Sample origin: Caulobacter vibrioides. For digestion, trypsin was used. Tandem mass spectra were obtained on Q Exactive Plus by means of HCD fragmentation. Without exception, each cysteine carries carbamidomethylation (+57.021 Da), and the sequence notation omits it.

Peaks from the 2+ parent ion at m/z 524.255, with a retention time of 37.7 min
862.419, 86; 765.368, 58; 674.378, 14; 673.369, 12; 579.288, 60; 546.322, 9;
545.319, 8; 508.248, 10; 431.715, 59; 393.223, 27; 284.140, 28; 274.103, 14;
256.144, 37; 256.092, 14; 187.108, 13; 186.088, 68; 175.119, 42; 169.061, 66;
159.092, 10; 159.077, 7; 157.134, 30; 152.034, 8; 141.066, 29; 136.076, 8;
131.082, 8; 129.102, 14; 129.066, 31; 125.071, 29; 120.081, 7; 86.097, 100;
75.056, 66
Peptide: GQPWADFAR
Match confidence: firm, 99%
Formula: C48H66N14O13; Explained intensity: 57%; Backbone bonds with an ion: 6 of 8; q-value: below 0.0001; From protein: Cytochrome P450 CypX (CCNA_00995, A0A0H3C733); Protein positions: 38-46; Precursor neutral mass: 1046.495 Da
Peaks accounted for: 862.419 y7 | 186.088 b2 | 169.061 b2-NH3 | 579.288 y5 | 431.715 y7 2+ | 765.368 y6 | 175.119 y1 | 256.144 int. PW-CO | 284.140 int. PW | 393.223 y3 | 508.248 y4 | 159.092 imm W | 120.081 imm F